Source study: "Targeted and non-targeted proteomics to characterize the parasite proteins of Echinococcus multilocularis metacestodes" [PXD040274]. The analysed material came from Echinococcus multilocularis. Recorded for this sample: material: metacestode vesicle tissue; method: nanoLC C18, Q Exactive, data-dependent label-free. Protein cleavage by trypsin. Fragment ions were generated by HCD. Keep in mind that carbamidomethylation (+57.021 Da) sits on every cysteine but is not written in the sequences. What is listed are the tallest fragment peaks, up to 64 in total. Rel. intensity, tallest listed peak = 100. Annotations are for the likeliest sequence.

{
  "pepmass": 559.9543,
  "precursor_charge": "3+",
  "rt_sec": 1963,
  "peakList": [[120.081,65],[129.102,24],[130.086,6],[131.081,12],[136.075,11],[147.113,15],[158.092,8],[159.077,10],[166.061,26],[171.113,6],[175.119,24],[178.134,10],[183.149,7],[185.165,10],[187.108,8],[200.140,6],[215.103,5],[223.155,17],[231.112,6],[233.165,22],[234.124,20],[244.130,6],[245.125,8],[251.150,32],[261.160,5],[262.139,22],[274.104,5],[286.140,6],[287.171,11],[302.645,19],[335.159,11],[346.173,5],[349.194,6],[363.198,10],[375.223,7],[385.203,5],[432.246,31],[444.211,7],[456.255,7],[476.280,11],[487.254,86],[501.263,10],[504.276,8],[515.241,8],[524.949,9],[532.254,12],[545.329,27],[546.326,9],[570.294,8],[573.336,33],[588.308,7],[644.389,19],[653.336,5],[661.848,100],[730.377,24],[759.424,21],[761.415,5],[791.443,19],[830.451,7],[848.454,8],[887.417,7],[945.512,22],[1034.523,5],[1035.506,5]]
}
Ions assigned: 175.12 y(1) +R | 456.26 y(4) +PPS | 570.29 y(5) +N | 945.51 b(8) | 158.09 y(1)-NH3 | 245.13 y(2)-NH3 | 200.14 a(2) | 136.08 imm(Y)
Call: NIVYDQVLYNPPSR (fairly high)
Share of listed intensity explained: 10% | Protein: 1,4-alpha-glucan branching enzyme (EmuJ_000239850, A0A087W1Q2) | Organism: Echinococcus multilocularis | Precursor neutral mass: 1676.841 Da